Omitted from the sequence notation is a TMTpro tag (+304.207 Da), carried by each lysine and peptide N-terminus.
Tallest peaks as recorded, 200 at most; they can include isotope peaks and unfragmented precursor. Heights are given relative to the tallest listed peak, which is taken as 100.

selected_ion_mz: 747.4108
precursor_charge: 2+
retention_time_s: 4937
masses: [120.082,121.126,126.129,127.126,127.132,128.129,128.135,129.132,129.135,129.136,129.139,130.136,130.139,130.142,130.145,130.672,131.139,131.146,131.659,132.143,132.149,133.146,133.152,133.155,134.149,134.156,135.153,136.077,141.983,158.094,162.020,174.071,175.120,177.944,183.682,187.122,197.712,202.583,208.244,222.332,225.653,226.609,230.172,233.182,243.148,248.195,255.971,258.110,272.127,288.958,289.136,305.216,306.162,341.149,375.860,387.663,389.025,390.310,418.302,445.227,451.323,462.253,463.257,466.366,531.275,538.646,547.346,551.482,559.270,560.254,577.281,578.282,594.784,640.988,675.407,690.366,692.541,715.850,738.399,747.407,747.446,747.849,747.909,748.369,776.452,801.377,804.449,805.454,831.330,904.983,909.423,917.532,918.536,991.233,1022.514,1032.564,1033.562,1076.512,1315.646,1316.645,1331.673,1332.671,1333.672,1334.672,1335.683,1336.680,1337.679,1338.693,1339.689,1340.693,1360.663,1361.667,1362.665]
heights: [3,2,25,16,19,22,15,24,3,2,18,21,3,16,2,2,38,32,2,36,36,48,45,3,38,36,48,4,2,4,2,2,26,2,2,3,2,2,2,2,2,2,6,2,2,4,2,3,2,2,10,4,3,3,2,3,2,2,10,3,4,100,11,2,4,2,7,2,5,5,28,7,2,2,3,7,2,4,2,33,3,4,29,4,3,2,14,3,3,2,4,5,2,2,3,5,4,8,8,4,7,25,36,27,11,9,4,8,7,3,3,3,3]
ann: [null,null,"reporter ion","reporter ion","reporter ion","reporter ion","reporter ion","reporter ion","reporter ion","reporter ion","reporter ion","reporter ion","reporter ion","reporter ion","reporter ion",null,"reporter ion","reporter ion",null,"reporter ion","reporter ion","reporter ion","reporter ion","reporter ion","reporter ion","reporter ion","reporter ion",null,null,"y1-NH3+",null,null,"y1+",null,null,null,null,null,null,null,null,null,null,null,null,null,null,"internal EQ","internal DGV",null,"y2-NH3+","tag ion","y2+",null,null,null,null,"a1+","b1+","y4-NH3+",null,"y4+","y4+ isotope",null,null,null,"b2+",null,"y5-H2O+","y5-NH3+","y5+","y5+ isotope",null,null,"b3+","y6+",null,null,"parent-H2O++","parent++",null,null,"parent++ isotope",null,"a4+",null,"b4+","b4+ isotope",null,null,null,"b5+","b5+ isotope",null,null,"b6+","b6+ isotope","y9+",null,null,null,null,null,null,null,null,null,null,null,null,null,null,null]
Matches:
1. LEQEIDGVMR: 99%
PTMs: only the fixed ones
Formula: C57[13C]7H109N15[15N]2O21S
Calculated mass: 1492.7880 Da
Error: +12.7 ppm
Share of listed intensity explained: 76%
Cleavages seen: 8 of 9
Species: Mus musculus

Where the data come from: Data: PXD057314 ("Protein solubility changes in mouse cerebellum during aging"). The sample analysed here came from Mus musculus. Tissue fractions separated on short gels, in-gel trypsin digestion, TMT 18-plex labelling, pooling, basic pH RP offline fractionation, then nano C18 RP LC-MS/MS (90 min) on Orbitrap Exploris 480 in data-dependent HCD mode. The sample: run type: fraction series; material: cerebellum; fraction: 42. The proteins underwent trypsin digestion. Fragment spectra were generated by HCD and measured on Orbitrap Exploris 480.